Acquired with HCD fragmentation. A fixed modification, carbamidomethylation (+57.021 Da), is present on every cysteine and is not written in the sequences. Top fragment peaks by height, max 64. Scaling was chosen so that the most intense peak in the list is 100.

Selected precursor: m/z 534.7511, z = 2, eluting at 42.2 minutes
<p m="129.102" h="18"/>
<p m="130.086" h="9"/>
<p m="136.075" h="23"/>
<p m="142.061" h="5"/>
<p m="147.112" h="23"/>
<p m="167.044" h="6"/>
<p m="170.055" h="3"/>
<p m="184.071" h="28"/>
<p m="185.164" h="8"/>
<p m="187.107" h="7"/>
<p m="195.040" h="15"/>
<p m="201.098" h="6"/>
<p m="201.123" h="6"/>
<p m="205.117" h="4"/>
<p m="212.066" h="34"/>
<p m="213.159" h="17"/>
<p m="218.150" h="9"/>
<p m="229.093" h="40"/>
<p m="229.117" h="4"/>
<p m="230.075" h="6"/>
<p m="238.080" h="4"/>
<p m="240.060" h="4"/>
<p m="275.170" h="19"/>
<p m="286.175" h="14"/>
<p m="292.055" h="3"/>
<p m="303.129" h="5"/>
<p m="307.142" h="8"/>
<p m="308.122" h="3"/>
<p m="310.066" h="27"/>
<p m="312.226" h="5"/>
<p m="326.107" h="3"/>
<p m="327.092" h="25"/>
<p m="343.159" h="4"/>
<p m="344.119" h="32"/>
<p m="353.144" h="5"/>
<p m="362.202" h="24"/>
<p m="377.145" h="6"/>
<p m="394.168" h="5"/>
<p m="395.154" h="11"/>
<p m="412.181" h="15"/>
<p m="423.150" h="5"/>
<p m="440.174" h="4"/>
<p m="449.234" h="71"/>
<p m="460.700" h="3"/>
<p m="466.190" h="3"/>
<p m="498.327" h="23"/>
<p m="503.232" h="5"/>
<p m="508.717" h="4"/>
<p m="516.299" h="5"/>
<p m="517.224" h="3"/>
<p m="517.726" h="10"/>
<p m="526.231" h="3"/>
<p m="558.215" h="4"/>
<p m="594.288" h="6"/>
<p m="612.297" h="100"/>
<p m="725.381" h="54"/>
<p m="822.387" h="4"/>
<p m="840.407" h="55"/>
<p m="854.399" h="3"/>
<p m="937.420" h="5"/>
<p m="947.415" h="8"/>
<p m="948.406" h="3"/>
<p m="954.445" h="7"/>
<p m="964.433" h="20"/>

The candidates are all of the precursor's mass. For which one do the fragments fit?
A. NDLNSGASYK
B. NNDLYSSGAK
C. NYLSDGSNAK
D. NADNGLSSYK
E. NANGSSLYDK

B; NNDLYSSGAK. Ion matches (b and y): 5 for A, 11 for B, 3 for C, 2 for D and 2 for E.

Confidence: 99%
Annotated peaks: 129.10 is y1-18 | 130.09 is y1-17 | 136.08 is immonium Y | 147.11 is y1 | 201.10 is a2 | 201.12 is y2-17 | 212.07 is b2-17 | 218.15 is y2 | 229.09 is b2 | 229.12 is internal-DL | 230.08 is internal-ND | 275.17 is y3 | 303.13 is internal-SSGA | 326.11 is b3-18 | 327.09 is b3-17 | 343.16 is internal-NDL | 344.12 is b3 | 362.20 is y4 | 395.15 is internal-YSSG | 440.17 is b4-17 | 449.23 is y5 | 594.29 is y6-18 | 612.30 is y6 | 725.38 is y7 | 840.41 is y8 | 937.42 is y9-17 | 954.45 is y9